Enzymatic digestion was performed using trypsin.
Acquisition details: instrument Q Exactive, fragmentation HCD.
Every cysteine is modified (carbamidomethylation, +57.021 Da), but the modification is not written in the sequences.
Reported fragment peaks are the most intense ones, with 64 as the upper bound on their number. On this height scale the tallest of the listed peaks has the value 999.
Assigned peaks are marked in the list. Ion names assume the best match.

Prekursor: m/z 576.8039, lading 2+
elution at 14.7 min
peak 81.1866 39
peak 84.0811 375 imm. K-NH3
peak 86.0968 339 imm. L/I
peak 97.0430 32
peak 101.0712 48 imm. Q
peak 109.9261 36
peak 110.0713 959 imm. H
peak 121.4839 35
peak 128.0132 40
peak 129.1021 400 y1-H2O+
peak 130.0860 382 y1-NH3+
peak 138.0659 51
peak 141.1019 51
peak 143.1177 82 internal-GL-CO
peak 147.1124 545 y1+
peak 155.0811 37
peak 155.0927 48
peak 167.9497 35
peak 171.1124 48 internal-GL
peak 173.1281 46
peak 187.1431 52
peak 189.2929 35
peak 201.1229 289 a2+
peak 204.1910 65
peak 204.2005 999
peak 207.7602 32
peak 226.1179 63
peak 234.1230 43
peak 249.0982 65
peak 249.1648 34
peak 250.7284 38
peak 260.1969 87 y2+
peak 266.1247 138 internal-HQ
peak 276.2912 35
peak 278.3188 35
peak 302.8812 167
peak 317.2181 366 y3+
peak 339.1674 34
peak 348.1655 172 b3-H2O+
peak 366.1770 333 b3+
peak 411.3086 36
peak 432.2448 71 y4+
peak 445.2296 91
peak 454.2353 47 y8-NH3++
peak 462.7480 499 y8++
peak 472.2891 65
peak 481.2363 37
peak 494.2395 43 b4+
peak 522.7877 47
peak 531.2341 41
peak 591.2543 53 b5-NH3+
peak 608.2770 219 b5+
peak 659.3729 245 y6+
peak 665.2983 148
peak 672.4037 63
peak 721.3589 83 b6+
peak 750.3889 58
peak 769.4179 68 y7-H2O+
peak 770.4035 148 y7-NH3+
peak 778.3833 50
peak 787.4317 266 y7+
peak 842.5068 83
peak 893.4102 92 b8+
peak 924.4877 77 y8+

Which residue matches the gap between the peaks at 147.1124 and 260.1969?
Difference 113.0845, in line with leucine or isoleucine (L/I) (residue mass 113.0841).

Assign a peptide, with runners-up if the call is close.
DLHQNLDGLK [secure]

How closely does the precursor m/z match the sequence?
That is an error of -0.2 ppm, since the calculated m/z is 576.8040.

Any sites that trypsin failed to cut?
None.

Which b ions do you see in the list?
b3, b4, b5, b6 and b8.